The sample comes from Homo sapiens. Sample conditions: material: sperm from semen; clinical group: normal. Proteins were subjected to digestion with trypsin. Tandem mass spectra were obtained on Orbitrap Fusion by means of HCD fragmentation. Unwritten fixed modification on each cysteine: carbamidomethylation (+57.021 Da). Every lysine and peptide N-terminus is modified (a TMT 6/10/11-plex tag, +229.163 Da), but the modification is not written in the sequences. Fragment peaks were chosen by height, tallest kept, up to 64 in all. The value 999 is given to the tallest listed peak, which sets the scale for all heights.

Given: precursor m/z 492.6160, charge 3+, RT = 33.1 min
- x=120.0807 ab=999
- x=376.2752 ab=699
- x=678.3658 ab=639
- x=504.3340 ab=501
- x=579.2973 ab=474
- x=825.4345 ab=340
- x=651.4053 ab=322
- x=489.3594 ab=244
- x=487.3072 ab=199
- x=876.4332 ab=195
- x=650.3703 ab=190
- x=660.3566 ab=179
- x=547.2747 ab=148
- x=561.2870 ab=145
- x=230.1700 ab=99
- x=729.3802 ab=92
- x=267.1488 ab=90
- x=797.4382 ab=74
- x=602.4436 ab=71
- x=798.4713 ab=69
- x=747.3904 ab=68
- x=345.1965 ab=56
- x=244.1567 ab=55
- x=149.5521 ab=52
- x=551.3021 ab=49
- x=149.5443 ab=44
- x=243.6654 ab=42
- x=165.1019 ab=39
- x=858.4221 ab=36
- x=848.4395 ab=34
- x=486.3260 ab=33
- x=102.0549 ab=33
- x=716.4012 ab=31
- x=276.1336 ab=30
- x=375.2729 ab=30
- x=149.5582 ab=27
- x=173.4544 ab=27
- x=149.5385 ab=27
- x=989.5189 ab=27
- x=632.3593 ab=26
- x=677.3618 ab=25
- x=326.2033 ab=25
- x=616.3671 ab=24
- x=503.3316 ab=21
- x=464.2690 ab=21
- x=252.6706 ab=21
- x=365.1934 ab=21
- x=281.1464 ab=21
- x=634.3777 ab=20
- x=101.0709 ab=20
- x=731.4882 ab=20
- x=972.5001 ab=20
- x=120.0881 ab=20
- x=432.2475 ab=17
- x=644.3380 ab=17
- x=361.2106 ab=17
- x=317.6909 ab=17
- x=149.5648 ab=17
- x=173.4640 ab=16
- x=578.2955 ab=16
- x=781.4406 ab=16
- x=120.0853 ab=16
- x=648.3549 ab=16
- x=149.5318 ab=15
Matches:
1. DFSVFFQK - 0.99
Modified residues: only the fixed ones
Elemental formula: C66[13C]8H108N12[15N]2O17
Theoretical neutral mass: 1474.8226 Da
Protein: Mitochondrial proton/calcium exchanger protein (LETM1, O95202)
Position in protein: 285-292
Order taken from the database: F2-S3
Matched peaks: 376.2752 (y1 +K), 504.3340 (y2 +Q), 252.6706 (y2++), 651.4053 (y3 +F), 326.2033 (y3++), 798.4713 (y4 +F), 345.1965 (b1 +D), 579.2973 (b3 +FS), 678.3658 (b4 +V), 825.4345 (b5 +F), 972.5001 (b6 +F), 486.3260 (y2-H2O), 487.3072 (y2-NH3), 244.1567 (y2-NH3++), 634.3777 (y3-NH3), 317.6909 (y3-NH3++), 781.4406 (y4-NH3), 561.2870 (b3-H2O), 660.3566 (b4-H2O), 464.2690 (a2), 551.3021 (a3), 650.3703 (a4), 797.4382 (a5), 276.1336 (int(FQ)), 101.0709 (immonium Q), 120.0807 (immonium F), 230.1700 (intact tag)
Probable second peptide in the scan: MADLSELLK [z=3] - 432.2475 (b2), 489.3594 (y2), 547.2747 (b3), 602.4436 (y3), 731.4882 (y4), 747.3904 (b5), 876.4332 (b6), 989.5189 (b7)